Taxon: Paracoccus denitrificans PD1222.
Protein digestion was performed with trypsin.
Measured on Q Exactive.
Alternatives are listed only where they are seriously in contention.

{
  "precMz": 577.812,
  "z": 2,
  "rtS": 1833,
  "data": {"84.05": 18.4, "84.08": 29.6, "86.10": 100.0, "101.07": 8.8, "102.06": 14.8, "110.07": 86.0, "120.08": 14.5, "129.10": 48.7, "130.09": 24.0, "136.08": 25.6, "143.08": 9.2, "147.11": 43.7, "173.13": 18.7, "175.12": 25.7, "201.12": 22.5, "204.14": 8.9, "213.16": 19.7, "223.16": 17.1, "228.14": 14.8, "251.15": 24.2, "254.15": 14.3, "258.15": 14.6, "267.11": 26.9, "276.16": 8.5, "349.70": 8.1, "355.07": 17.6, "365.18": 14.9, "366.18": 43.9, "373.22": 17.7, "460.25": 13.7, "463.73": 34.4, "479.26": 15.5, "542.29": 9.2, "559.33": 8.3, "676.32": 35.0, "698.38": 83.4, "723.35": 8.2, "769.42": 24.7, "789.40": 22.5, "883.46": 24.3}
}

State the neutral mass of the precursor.
Computed: 1153.609 Da. Method: (m/z − 1.00728) × 2.

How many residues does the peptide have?
11 residues in total.

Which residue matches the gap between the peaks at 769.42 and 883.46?
That is a gap of 114.04, so it matches asparagine (N) (residue mass 114.04).

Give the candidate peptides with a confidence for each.
ASLNAPVEPTR (confident, 99%)

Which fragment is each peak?
175.12 = y1, 373.22 = y3, 698.38 = y6, 349.70 = y6++, 769.42 = y7, 883.46 = y8, 542.29 = y10++, 254.15 = b3-H2O, 84.05 = imm. E-H2O, 86.10 = imm. L/I, 102.06 = imm. E

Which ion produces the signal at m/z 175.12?
The ion observed at m/z 175.12 is y1. It represents the last residue (R), charge 1+.

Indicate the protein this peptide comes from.
Propionyl-CoA carboxylase (Pden_3637, A1B860), residues 518 to 528.

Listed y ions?
y1, y3, y6, y7, y8 and y10.